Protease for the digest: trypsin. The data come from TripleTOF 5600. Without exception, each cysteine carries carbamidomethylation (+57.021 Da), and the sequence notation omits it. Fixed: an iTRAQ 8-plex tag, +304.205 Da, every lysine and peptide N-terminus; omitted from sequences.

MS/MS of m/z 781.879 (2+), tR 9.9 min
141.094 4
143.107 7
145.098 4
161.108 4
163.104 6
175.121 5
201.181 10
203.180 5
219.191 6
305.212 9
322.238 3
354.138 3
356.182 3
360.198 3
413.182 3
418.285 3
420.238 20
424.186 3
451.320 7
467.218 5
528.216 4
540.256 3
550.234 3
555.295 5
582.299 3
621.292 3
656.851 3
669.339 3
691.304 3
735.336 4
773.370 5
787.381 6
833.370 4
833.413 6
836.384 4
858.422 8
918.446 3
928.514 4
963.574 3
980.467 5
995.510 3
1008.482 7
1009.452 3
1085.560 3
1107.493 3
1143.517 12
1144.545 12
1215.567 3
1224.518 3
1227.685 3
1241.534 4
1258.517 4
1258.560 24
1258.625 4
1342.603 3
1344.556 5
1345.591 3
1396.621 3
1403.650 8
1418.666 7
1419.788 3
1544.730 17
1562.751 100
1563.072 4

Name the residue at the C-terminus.
R = arginine.

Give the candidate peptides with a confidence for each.
DYFGAHTYER [confident, 98%]

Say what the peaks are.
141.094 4 ?
143.107 7 ?
145.098 4 ?
161.108 4 ?
163.104 6 ?
175.121 5 y1
201.181 10 ?
203.180 5 ?
219.191 6 ?
305.212 9 whole tag
322.238 3 ?
354.138 3 ?
356.182 3 ?
360.198 3 ?
413.182 3 ?
418.285 3 ?
420.238 20 b1
424.186 3 ?
451.320 7 ?
467.218 5 y3
528.216 4 ?
540.256 3 ?
550.234 3 ?
555.295 5 ?
582.299 3 ?
621.292 3 b8-H2O 2+
656.851 3 ?
669.339 3 ?
691.304 3 ?
735.336 4 ?
773.370 5 prec-NH3 2+
787.381 6 b4
833.370 4 ?
833.413 6 ?
836.384 4 ?
858.422 8 b5
918.446 3 ?
928.514 4 ?
963.574 3 ?
980.467 5 y8
995.510 3 ?
1008.482 7 ?
1009.452 3 ?
1085.560 3 ?
1107.493 3 ?
1143.517 12 y9
1144.545 12 ?
1215.567 3 ?
1224.518 3 ?
1227.685 3 ?
1241.534 4 ?
1258.517 4 ?
1258.560 24 ?
1258.625 4 ?
1342.603 3 ?
1344.556 5 ?
1345.591 3 ?
1396.621 3 ?
1403.650 8 ?
1418.666 7 ?
1419.788 3 ?
1544.730 17 ?
1562.751 100 prec
1563.072 4 ?

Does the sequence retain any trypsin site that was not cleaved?
Missed sites: 0.

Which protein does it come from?
6-phosphogluconate dehydrogenase, decarboxylating (Ahy_A10g047332, A0A445B2A8), residues 472 to 481 (not unique: other genes encoding it, 2).

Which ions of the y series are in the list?
y1, y3, y8 and y9.

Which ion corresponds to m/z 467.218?
The ion y3 accounts for m/z 467.218: the last 3 residues (YER), charge 1+.